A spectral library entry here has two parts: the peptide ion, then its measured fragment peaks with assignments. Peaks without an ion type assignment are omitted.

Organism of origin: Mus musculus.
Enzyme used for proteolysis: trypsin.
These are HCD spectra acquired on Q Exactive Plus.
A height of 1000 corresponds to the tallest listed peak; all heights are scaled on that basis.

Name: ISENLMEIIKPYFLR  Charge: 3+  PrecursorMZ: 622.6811
136.076|191 imm. Y
173.129|754 a2
175.120|573 y1
183.113|334 b2-H2O
189.086|138 int. SE-CO
200.140|278 int. NL-CO
201.123|502 b2
217.083|245 int. SE
228.134|297 int. NL
243.135|157 int. EI
244.093|371 int. EN
261.091|267 int. ME
261.124|162 int. PY
312.152|144 b3-H2O
331.125|378 int. SEN
357.177|184 int. ENL
426.203|138 b4-H2O
444.213|241 b4
488.217|164 int. ENLM
655.370|328 y10²⁺
695.389|1000 y5
711.919|185 y11²⁺
768.938|308 y12²⁺
823.484|461 y6
833.455|265 y13²⁺
876.973|512 y14²⁺
936.565|636 y7
1049.646|305 y8
1178.696|505 y9
1309.733|249 y10
Conf.: 0.99

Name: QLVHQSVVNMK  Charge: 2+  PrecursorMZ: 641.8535
101.072|92 a1
104.054|201 imm. M
110.072|302 imm. H
129.103|1000 y1-H2O
130.087|212 y1-NH3
147.113|404 y1
214.156|182 a2
224.140|105 b2-H2O
237.136|56 int. VH
242.150|225 b2
278.154|193 y2
323.208|78 b3-H2O
341.219|80 b3
375.170|66 y3-NH3
392.197|171 y3
461.256|87 b4-NH3
471.747|216 y8²⁺
478.277|64 b4
491.265|78 y4
494.271|69 b9-H2O²⁺
589.309|58 b5-NH3
632.849|329 precursor-H2O²⁺
633.345|658 precursor-NH3²⁺
677.366|204 y6
774.426|78 b7-H2O
775.412|95 b7-NH3
788.396|100 y7-NH3
805.433|128 y7
874.476|74 b8-NH3
942.482|270 y8
988.529|108 b9-NH3
1041.555|144 y9
Conf.: 0.99

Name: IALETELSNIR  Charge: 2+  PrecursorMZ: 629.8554
102.055|66 imm. E
157.134|478 a2
173.129|67 int. LS-CO
175.119|212 y1
185.129|1000 b2
201.124|61 int. LS
213.087|49 int. ET-H2O
215.140|308 int. LE-CO
231.098|45 int. ET
243.134|269 int. LE
288.203|68 y2
298.213|181 b3
314.172|102 int. ALE
326.173|51 int. LET-H2O
344.181|89 int. LET
399.260|39 a4
402.246|63 y3
427.259|54 b4
489.279|296 y4
528.789|76 y9-H2O²⁺
602.364|372 y5
731.407|316 y6
832.454|952 y7
943.485|105 y8-H2O
961.497|674 y8
1074.580|415 y9
1145.621|249 y10
Conf.: 0.99